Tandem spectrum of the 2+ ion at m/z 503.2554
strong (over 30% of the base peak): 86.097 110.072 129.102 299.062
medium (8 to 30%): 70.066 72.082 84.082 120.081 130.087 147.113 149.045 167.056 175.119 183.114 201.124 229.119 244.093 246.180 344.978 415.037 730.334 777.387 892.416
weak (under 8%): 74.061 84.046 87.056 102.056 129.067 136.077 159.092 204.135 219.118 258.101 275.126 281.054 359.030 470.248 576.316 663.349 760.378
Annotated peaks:
y1 147.113
y2 246.180
y5 576.316
y6 663.349
y7 777.387
y8 892.416
b2 229.119
y1-H2O 129.102
y1-NH3 130.087
a2 201.124
V immonium 72.082
K-NH3 immonium 84.082
L/I immonium 86.097
N immonium 87.056
W immonium 159.092
Proposed sequence: LDNSGSWVK (confidence 99%)
Modifications: none; Calculated monoisotopic mass: 1004.4927 Da; Error: +3.5 ppm; Bonds covered: 6 of 8; Measured neutral mass: 1004.496 Da; Residues the ladder does not order: G5-W7

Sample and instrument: Species: Drosophila melanogaster. Sample conditions: material: flight muscle. The protein sample was treated with trypsin for digestion. Instrument: Q Exactive HF (fragmentation by HCD).